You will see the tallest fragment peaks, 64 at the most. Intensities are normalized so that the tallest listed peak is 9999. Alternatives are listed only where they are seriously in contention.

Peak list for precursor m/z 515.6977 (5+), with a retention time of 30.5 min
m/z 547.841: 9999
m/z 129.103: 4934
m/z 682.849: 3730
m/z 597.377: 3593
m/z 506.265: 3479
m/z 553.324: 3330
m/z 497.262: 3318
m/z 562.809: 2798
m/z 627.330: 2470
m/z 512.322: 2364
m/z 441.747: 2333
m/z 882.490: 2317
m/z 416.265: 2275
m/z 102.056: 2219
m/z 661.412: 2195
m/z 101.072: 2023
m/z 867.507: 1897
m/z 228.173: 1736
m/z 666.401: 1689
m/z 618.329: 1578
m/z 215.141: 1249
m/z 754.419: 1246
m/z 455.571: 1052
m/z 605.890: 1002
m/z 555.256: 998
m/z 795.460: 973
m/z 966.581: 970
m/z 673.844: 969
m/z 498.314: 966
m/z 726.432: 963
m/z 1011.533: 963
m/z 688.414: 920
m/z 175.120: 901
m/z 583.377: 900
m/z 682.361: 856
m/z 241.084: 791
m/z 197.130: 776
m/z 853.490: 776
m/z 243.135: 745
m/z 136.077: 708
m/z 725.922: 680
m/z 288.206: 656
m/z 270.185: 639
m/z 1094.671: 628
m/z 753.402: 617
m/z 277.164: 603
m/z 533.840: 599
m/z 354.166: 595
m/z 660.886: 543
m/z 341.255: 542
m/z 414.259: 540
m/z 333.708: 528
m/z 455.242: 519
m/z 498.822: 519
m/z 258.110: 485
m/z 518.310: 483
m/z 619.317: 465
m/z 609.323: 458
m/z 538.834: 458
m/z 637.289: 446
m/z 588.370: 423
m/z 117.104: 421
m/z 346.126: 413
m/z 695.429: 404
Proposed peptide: VKLSATARPVAVQELESELHQLR - 0.99
Modifications: none
Formula: C112H192N34O35
Calculated mass: 2573.4289 Da
Matched intensity: 73%
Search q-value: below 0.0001
Observed mass: 2573.452 Da
Fragment annotation:
101.07,immonium Q
102.06,immonium E
175.12,y1
197.13,PV internal
215.14,EL-CO internal
228.17,b2
243.14,EL internal
258.11,QE internal
270.19,VAV internal
277.16,y4++
288.21,y2
333.71,y5++
341.26,b3
346.13,ESE internal
414.26,b8++
416.27,y3
441.75,y7++
497.26,y8-H2O++
506.27,y8++
512.32,b10++
538.83,b11-H2O++
547.84,b11++
553.32,y4
562.81,y9++
588.37,b12-H2O++
597.38,b12++
618.33,y10-H2O++
627.33,y10++
661.41,b13++
666.40,y5
682.36,y11-H2O++
682.85,y11-NH3++
725.92,b14++
795.46,y6
882.49,y7
1011.53,y8
1094.67,b11

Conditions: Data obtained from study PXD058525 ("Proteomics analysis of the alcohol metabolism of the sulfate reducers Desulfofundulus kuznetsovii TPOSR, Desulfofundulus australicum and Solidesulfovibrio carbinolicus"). Proteins were proteolysed with trypsin. The instrument was Orbitrap Exploris 480, and the fragmentation method was HCD.